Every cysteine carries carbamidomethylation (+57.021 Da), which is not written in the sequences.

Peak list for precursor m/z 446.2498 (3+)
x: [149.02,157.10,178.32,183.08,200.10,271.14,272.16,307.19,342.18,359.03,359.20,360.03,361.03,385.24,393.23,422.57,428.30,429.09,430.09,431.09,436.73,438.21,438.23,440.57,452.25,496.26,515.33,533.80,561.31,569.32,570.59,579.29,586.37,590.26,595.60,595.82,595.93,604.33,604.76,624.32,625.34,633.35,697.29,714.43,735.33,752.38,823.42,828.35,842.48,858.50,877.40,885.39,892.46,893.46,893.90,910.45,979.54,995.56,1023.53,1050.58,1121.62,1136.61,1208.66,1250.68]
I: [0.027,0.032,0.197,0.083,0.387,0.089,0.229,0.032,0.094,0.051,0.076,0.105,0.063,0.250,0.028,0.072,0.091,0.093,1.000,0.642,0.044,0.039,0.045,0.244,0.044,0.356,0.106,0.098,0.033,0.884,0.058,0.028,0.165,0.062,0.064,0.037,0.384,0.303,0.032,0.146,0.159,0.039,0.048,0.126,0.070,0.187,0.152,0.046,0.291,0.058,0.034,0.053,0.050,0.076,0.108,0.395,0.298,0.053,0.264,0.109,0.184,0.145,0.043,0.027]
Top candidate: AQAAHQQASLLAK
Match confidence: high
Monoisotopic mass: 1335.7259 Da
Mass error: +1.2 ppm
Share of listed intensity explained: 64%
Order not shown by the fragments: none
Interpreted peaks: y8+ 858.50, y9+ 995.56, y10++ 533.80, y11++ 569.32, y12++ 633.35, y12+++ 422.57, z4+ 428.30, z5+ 515.33, z6+ 586.37, z7+ 714.43, z8+ 842.48, z9+ 979.54, z10+ 1050.58, z11+ 1121.62, z11++ 561.31, z12++ 625.34, b2+ 200.10, b3+ 271.14, b4+ 342.18, b12++ 595.82, c4+ 359.20, c5+ 496.26, c6+ 624.32, c7+ 752.38, c8+ 823.42, c9+ 910.45, c10+ 1023.53, c11+ 1136.61, c12++ 604.33, z12+H+ 1250.68, b2-NH3+ 183.08, b9-H2O++ 438.21, precursor-NH3+++ 440.57, int(ASL) 272.16, int(ASLL) 385.24

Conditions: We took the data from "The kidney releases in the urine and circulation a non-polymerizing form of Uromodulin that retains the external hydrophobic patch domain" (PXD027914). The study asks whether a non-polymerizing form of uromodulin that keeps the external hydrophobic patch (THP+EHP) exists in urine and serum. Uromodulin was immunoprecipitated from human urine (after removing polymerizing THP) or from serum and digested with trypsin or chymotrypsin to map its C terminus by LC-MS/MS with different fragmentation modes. Recorded for this sample: organism: Homo sapiens; method: Orbitrap Fusion Lumos, trypsin digest, EThcD. Cleavage enzyme: trypsin. How were the ions fragmented? By EThcD.